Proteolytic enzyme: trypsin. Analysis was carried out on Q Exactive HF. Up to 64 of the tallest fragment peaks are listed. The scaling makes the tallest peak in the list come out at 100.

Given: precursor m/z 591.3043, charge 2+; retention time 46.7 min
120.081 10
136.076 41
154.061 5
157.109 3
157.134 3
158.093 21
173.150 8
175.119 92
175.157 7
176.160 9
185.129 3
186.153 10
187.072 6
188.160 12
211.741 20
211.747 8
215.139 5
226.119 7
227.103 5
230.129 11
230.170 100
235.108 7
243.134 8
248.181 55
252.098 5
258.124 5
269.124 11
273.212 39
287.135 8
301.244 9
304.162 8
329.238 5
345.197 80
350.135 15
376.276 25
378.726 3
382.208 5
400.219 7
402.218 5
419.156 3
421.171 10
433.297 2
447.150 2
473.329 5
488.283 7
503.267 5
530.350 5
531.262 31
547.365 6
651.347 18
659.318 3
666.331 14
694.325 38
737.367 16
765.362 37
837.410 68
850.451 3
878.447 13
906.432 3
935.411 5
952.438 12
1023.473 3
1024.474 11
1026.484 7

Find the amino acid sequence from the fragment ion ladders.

Converting the precursor at m/z 591.3043 (2+) to neutral mass gives 1180.594 Da.

The y-ion series, read from the C-terminus, with a start of 19.018 (water plus a proton):
y1 175.119: +156.101 = R
y2 304.162: +129.043 = E
y4 488.283: +184.121 = maybe A + L/I; order not shown
y5 651.347: +163.064 = Y
y ion 837.410: +186.063 = maybe W, or A + D, or E + G; order not shown
Remaining mass between the last y ion and MH+: 344.19 = a gap consistent with D, after taking off the terminal +229.16

The b series goes from the N-terminus, and its starting value is a proton (1.007):
b1 345.197: +344.190 = a gap consistent with D, after taking off the terminal +229.16
b2 402.218: +57.021 = G
b3 531.262: +129.044 = E
b4 694.325: +163.063 = Y
b5 765.362: +71.037 = A
b6 878.447: +113.085 = L/I
From the end of the b ladder to the whole peptide (MH+, less water): 285.14 = maybe E + R, or V + W; order not shown

From these steps alone: [344.190 Da]GEYALER. I and L are not distinguished.

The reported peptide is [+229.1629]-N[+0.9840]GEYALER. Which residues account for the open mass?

344.190 Da is [+229.1629]-N[+0.9840], whose residues add up to 344.190.
Whole peptide: calculated 1180.593 Da, measured 1180.594.

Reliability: firm, 99%
Fragment ions: y1 +R 175.119 | y2 +E 304.162 | y4 +AL 488.283 | y5 +Y 651.347 | y7 +GE 837.410 | b1 +[+229.1629]-N[+0.9840] 345.197 | b2 +G 402.218 | b3 +E 531.262 | b4 +Y 694.325 | b5 +A 765.362 | b6 +L 878.447 | y1-18 157.109 | y1-17 158.093 | y2-17 287.135 | y3-17 400.219 | a3 503.267 | a4 666.331 | a5 737.367 | a6 850.451 | int AL-28 157.134 | int AL 185.129 | int GE 187.072 | int LE-28 215.139 | int YA 235.108 | int LE 243.134 | int GEY 350.135 | int GEYA 421.171 | Imm-Y 136.076 | cleaved tag 230.170